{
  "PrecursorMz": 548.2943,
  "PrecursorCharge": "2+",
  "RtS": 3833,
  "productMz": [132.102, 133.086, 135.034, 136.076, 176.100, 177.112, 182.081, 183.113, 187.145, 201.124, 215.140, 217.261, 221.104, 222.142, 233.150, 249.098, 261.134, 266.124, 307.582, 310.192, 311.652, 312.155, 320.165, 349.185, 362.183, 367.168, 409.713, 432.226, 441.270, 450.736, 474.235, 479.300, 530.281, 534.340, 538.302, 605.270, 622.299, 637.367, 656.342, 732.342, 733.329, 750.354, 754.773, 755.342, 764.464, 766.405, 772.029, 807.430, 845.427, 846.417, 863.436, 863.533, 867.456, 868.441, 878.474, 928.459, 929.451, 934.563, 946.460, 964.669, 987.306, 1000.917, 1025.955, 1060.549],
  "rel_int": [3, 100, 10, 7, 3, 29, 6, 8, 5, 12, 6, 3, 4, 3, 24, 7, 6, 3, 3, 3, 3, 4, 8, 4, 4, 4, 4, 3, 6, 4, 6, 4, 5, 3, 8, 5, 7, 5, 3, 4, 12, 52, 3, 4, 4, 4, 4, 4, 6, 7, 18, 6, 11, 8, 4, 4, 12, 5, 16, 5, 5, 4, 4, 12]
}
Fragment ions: 132.102 (y1) | 233.150 (y2) | 266.124 (b2) | 622.299 (b5) | 311.652 (b5^2+) | 750.354 (b6) | 863.436 (b7) | 432.226 (b7^2+) | 215.140 (y2-H2O) | 249.098 (b2-NH3) | 362.183 (b3-NH3) | 605.270 (b5-NH3) | 732.342 (b6-H2O) | 733.329 (b6-NH3) | 367.168 (b6-NH3^2+) | 845.427 (b7-H2O) | 846.417 (b7-NH3) | 474.235 (b8-NH3^2+)
Best hit: QHLENQLTL
How sure: 0.99
PTMs: none
Molecular formula: C47H78N14O16
Calculated mass: 1094.5720 Da
Matched intensity: 32%
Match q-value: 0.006
Protein: Phospholipid-transporting ATPase VB (ATP10B, O94823)
Position in protein: 875-883
Taxon: Homo sapiens
Residues whose order the peaks leave open: Q1-H2, L3-N5

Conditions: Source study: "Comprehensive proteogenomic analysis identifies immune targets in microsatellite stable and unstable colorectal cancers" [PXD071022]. Taxonomy: Homo sapiens. No digest: the peptides were measured without adding a protease. The instrument used was Orbitrap Ascend.